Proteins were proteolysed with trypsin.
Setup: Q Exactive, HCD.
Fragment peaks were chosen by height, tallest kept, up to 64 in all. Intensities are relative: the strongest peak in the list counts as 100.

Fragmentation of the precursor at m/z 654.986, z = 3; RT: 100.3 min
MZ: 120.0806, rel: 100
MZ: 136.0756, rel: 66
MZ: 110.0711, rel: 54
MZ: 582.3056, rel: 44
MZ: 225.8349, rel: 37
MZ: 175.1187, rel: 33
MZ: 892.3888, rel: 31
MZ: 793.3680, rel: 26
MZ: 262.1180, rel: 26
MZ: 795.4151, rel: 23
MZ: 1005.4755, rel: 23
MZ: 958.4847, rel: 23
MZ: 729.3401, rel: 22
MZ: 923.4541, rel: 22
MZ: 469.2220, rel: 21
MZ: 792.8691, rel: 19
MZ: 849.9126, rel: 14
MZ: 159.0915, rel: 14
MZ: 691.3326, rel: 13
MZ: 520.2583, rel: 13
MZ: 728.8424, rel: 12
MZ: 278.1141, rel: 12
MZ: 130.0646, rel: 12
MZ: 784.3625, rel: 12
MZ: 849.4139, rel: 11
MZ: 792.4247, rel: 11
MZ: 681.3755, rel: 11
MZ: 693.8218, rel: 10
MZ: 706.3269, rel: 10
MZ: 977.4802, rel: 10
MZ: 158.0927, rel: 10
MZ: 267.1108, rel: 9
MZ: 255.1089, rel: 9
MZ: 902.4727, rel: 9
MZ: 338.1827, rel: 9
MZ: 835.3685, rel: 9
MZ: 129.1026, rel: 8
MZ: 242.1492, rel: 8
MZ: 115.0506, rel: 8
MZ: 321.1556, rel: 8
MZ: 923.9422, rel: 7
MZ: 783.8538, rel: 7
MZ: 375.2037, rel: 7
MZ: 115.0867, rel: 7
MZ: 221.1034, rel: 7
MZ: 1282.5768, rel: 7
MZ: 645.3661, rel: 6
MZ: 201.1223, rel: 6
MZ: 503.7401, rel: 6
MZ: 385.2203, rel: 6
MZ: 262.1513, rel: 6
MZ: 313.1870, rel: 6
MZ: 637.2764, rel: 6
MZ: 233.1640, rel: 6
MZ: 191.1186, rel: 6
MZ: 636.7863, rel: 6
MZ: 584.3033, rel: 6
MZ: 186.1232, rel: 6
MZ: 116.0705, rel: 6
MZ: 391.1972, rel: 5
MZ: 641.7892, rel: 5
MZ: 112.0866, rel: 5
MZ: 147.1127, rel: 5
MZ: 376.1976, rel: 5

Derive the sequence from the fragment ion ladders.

A precursor at m/z 654.986 with charge 3+ means a neutral mass of 1961.936 Da.

Here is the y series, read from the C-terminus and starting from water plus a proton (19.018):
y1 175.1187: +156.1009 = R
y2 338.1827: +163.0640 = Y
y3 469.2220: +131.0393 = M
y4 582.3056: +113.0836 = L/I
y5 681.3755: +99.0699 = V
y6 795.4151: +114.0396 = N
y7 958.4847: +163.0696 = Y
Mass difference, last y ion to MH+: 1004.46 = residues not identified by this step

With a proton (1.007) as the starting point, the b ladder from the N-terminus reads:
b ion 520.2583: +519.2510 = residues not identified by this step
b ion 706.3269: +186.0686 = W
b ion 835.3685: +129.0416 = E
b ion 892.3888: +57.0203 = G
b ion 1005.4755: +113.0867 = L/I
b ion 1282.5768: +277.1013 = perhaps N + Y (order unknown)

That gives [gap 519.2510]WEGLYNVLMYR; these steps do not settle the rest. L stands for leucine or isoleucine, which have the same mass.

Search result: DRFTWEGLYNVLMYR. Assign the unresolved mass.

The gap of 519.2510 is DRFT, calculated 519.244.
The peptide's calculated mass is 1961.946 Da.

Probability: 99%
Fragment annotation: [(112.0866, "immonium R-NH3"), (120.0806, "immonium F"), (136.0756, "immonium Y"), (158.0927, "y1-NH3"), (159.0915, "immonium W"), (175.1187, "y1"), (255.1089, "b2-NH3"), (278.1141, "int YN"), (321.1556, "y2-NH3"), (338.1827, "y2"), (391.1972, "int LYN"), (469.2220, "y3"), (520.2583, "b4"), (582.3056, "y4"), (641.7892, "b10²⁺"), (681.3755, "y5"), (691.3326, "b11²⁺"), (706.3269, "b5"), (795.4151, "y6"), (835.3685, "b6"), (892.3888, "b7"), (958.4847, "y7"), (977.4802, "a8"), (1005.4755, "b8"), (1282.5768, "b10")]